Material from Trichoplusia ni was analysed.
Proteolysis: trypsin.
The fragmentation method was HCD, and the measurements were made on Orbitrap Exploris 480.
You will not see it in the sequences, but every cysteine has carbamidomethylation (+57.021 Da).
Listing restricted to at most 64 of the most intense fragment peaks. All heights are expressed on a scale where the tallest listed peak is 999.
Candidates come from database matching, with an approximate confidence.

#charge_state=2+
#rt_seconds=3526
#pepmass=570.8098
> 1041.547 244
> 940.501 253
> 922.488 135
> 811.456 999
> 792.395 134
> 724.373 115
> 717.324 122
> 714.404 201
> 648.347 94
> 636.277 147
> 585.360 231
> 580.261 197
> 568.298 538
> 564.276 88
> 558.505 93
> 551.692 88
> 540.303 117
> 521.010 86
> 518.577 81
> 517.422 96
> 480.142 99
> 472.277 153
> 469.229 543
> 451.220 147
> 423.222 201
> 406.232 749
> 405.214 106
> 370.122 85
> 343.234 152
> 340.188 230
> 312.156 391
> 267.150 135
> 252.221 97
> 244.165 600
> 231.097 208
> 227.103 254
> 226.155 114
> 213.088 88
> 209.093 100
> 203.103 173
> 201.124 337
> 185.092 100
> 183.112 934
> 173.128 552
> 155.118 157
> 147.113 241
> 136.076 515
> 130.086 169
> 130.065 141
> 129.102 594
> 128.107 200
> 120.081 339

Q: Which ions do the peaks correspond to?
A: y1 147.113 | y2 244.165 | y3 343.234 | y4 472.277 | y5 585.360 | y6 714.404 | y7 811.456 | y7 2+ 406.232 | y8 940.501 | y9 1041.547 | b2 201.124 | y1-H2O 129.102 | y1-NH3 130.086 | y2-H2O 226.155 | y8-H2O 922.488 | b2-H2O 183.112 | b3-H2O 312.156 | a2 173.128 | int TE-CO 203.103 | int EP-H2O 209.093 | int TE-H2O 213.088 | int EP 227.103 | int TE 231.097 | int PEI 340.188 | int EPEI 469.229 | int PEIEV 568.298

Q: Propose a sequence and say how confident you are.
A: VTEPEIEVPK
P(correct): 99%

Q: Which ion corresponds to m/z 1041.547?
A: The ion y9 gives the peak at m/z 1041.547; it corresponds to the last 9 residues (TEPEIEVPK), charge 1+.